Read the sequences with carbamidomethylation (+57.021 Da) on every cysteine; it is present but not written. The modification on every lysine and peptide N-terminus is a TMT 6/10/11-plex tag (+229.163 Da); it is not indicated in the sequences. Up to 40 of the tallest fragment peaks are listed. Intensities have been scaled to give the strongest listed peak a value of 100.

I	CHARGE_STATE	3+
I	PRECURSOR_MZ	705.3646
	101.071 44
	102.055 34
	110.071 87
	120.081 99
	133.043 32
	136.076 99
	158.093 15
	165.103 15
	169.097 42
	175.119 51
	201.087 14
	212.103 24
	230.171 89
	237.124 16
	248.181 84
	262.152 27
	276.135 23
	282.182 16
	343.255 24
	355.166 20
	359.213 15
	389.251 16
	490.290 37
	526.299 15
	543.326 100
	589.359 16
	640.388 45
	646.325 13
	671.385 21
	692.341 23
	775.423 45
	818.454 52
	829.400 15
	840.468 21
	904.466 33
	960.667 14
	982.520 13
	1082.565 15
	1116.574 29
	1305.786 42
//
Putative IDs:
* LM(+15.99)VDAEQTYFQPAISR, probability 0.99
Formula: C91[13C]4H149N22[15N]O29S
Monoisotopic mass: 2113.0717 Da
Precursor mass error: +0.1 ppm
Bonds covered: 11 of 15
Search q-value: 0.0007
Protein's organism: Homo sapiens
Measured neutral mass: 2113.072 Da
Residues whose order the peaks leave open: D4-A5, T8-Y9, P12-I14
Peaks accounted for: immonium Q (101.071) | immonium E (102.055) | immonium F (120.081) | immonium Y (136.076) | y1-NH3 (158.093) | int(PA) (169.097) | y1 (175.119) | int(AE) (201.087) | cleaved tag (230.171) | y2 (262.152) | int(FQ) (276.135) | int(PAI) (282.182) | b1 (343.255) | b2 (490.290) | y5-NH3 (526.299) | y5 (543.326) | b3 (589.359) | b4-CH4SO (640.388) | y6 (671.385) | b5 (775.423) | y7 (818.454) | b6-CH4SO (840.468) | b6 (904.466) | y9 (1082.565)

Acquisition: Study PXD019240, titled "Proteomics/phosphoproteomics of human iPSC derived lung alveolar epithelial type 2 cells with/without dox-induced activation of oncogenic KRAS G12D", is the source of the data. Sample from Homo sapiens. Experimental condition: strain: iPSC line with NKX2-1 GFP and SFTPC tdTomato reporters; material: iPSC-derived alveolar epithelial type 2 cells; genotype: doxycycline-inducible KRAS G12D in AAVS1; extract: whole proteome; tmt mix: doxycycline vs vehicle. The protease used was trypsin. Instrument of acquisition: Q Exactive HF-X. Multiply charged fragments may be listed at their singly charged m/z, since the data were charge-deconvoluted.